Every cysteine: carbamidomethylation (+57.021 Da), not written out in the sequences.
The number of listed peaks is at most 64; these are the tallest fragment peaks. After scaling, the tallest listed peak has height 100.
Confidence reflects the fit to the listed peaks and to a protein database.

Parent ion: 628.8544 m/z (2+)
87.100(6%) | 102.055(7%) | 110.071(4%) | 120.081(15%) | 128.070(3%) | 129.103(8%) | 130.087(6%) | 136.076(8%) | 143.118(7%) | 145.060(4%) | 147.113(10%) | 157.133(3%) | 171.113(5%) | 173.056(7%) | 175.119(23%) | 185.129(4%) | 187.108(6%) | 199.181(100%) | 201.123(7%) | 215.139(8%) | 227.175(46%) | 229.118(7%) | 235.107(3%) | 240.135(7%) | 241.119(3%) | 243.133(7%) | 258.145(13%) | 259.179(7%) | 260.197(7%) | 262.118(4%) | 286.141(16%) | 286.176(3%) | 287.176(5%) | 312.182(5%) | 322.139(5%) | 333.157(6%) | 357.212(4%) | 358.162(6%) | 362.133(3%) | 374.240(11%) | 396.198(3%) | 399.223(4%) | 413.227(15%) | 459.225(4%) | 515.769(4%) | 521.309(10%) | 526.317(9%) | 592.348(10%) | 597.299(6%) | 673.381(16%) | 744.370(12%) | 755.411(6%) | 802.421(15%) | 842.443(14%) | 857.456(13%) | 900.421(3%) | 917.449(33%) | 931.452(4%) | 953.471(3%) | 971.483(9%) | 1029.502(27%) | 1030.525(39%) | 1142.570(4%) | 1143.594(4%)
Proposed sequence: LLIDEFITHR
Assignment confidence: near certain, 99%
Mods: none
Theoretical neutral mass: 1255.6925 Da
Mass error: +1.4 ppm
Share of listed intensity explained: 55%
Bonds covered: 8 of 9
Protein: Alcohol dehydrogenase class-3 (adh-5, Q17335)
Residues: 347-356
Observed mass: 1255.694 Da
Order taken from the database: none
Marked peaks: 199.181 -> a2+, 227.175 -> b2+, 1030.525 -> y8+, 917.449 -> y7+, 175.119 -> y1+, 673.381 -> y5+, 413.227 -> y3+, 120.081 -> imm. F, 802.421 -> y6+, 526.317 -> y4+, 215.139 -> int. IT, 229.118 -> int. ID, 201.123 -> int. ID-CO, 102.055 -> imm. E, 358.162 -> int. IDE, 312.182 -> y2+, 515.769 -> y8++, 459.225 -> y7++, 110.071 -> imm. H, 900.421 -> y7-NH3+, 396.198 -> y3-NH3+

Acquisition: Species listed for the study: Caenorhabditis elegans and Homo sapiens. Proteolysis was carried out with trypsin. Fragmentation: HCD; instrument: Q Exactive HF.